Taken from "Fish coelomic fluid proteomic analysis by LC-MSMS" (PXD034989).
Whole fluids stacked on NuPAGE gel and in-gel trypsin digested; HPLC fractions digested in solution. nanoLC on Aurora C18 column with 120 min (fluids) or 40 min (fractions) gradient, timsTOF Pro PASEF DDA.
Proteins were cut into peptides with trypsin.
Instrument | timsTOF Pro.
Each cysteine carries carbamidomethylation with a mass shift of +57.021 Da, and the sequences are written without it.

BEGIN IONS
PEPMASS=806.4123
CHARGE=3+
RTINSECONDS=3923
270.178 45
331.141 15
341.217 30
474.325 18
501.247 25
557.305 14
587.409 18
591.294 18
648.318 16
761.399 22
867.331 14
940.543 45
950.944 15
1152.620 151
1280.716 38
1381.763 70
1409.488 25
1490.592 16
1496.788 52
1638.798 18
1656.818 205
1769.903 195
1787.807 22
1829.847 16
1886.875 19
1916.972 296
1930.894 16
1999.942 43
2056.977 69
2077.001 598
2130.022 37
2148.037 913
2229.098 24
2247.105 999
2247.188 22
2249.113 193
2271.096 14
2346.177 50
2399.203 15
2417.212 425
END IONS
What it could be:
1. AVVACFICDTKPDSHEILLTK | very strong
Mods: only the fixed ones
Elemental formula: C106H173N27O33S2
Theoretical neutral mass: 2416.2131 Da
Intensity explained: 91%
Backbone bonds with an ion: 16 of 20
From protein: Zinc finger CCCH domain-containing protein 13-like (LOC113065217, A0A6P6M6S0)
Order not fixed by the main ion series: P12-D13, S14-E16, L19-T20
Fragment assignments: y(4) at 474.325 | y(5) at 587.409 | y(8) at 940.543 | y(10) at 1152.620 | y(11) at 1280.716 | y(12) at 1381.763 | y(13) at 1496.788 | y(14) at 1656.818 | y(15) at 1769.903 | y(16) at 1916.972 | y(17) at 2077.001 | y(18) at 2148.037 | y(19) at 2247.105 | y(20) at 2346.177 | b(3) at 270.178 | b(4) at 341.217 | b(5) at 501.247 | b(6) at 648.318 | b(7) at 761.399 | b(18) at 2056.977 | b(20) at 2271.096 | y(14)-H2O at 1638.798 | y(18)-H2O at 2130.022 | y(19)-H2O at 2229.098 | p at 2417.212 | int(VAC) at 331.141